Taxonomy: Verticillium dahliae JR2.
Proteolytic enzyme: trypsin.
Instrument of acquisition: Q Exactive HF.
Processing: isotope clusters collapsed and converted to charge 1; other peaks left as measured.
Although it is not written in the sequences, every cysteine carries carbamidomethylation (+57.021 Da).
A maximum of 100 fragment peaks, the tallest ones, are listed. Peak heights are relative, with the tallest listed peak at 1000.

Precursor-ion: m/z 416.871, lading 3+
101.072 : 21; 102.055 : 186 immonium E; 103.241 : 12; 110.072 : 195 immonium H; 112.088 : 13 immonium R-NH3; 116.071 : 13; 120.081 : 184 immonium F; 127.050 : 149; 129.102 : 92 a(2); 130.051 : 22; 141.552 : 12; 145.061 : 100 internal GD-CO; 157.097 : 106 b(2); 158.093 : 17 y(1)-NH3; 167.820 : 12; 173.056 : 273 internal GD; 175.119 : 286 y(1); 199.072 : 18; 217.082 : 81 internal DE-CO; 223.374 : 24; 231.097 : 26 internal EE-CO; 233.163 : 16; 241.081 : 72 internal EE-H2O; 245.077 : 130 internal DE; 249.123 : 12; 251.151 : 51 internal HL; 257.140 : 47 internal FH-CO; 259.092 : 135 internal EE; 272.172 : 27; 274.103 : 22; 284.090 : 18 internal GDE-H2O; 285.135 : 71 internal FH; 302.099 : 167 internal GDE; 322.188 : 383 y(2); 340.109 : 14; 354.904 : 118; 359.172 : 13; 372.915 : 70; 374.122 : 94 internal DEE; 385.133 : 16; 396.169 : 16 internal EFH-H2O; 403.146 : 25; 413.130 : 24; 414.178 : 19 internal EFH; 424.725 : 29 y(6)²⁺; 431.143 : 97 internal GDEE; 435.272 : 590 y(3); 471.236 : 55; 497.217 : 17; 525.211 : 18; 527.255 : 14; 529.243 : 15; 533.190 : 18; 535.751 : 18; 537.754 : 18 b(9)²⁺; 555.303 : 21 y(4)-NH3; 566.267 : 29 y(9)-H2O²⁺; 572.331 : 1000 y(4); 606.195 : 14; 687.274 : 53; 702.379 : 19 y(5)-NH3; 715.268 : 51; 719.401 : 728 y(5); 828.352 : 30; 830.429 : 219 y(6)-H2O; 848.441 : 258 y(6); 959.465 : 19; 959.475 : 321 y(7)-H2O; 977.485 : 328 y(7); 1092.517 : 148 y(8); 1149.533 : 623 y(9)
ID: VGDEEFHLFR
ID confidence: 99%
Close rivals: none in contention
Modifications: none | Molecular formula: C57H81N15O17 | Matched intensity: 88% | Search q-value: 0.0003 | Source protein: 10 kDa heat shock protein (BJF96_g10250, A0A2J8FH38) | Protein's organism: Verticillium dahliae